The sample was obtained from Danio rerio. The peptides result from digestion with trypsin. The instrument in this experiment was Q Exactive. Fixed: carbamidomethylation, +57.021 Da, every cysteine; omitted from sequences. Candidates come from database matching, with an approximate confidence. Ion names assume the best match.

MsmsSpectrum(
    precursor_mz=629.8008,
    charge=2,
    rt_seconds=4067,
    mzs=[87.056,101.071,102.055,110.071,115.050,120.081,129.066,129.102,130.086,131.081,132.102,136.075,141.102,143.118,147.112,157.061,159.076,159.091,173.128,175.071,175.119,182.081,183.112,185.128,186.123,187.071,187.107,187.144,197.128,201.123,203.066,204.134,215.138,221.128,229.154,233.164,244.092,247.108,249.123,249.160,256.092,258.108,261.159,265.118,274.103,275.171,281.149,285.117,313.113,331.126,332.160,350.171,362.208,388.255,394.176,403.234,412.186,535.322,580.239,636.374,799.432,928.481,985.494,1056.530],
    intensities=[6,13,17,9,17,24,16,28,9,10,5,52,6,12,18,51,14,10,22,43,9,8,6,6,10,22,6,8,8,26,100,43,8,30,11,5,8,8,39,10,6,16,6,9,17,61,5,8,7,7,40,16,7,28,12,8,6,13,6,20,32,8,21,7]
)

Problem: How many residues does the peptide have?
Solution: 12 amino acid residues.

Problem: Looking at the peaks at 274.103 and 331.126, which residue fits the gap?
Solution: The distance between the peaks is 57.023, which fits the residue mass of glycine (G), 57.021.

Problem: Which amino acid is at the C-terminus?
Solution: Lysine, K.

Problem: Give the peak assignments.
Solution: 147.11 -> y1; 204.13 -> y2; 275.17 -> y3; 388.26 -> y4; 535.32 -> y5; 636.37 -> y6; 799.43 -> y7; 928.48 -> y8; 985.49 -> y9; 1056.53 -> y10; 203.07 -> b2; 274.10 -> b3; 331.13 -> b4; 129.10 -> y1-H2O; 130.09 -> y1-NH3; 186.12 -> y2-H2O; 187.11 -> y2-NH3; 256.09 -> b3-H2O; 313.11 -> b4-H2O; 175.07 -> a2; 101.07 -> internal AG-CO; 129.07 -> internal AG; 159.08 -> internal DA-CO; 185.13 -> internal IA; 187.07 -> internal DA; 221.13 -> internal TF-CO; 233.16 -> internal FI-CO; 244.09 -> internal DAG; 247.11 -> internal YT-H2O; 249.12 -> internal TF; 258.11 -> internal AGE; 261.16 -> internal FI; 265.12 -> internal YT; 362.21 -> internal TFI; 394.18 -> internal YTF-H2O; 412.19 -> internal YTF; 102.06 -> imm E; 120.08 -> imm F; 136.08 -> imm Y

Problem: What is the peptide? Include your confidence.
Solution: SDAGEYTFIAGK
Probability: 99%
Alternatives: none in contention

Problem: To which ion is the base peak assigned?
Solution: The peak at m/z 203.066 belongs to b2, i.e. the first 2 residues (SD), charge 1+.

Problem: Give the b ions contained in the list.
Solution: b2, b3 and b4.

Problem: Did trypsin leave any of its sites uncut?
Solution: None were missed.

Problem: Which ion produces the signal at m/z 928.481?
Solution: What appears at m/z 928.481 is y8, namely the last 8 residues (EYTFIAGK), charge 1+.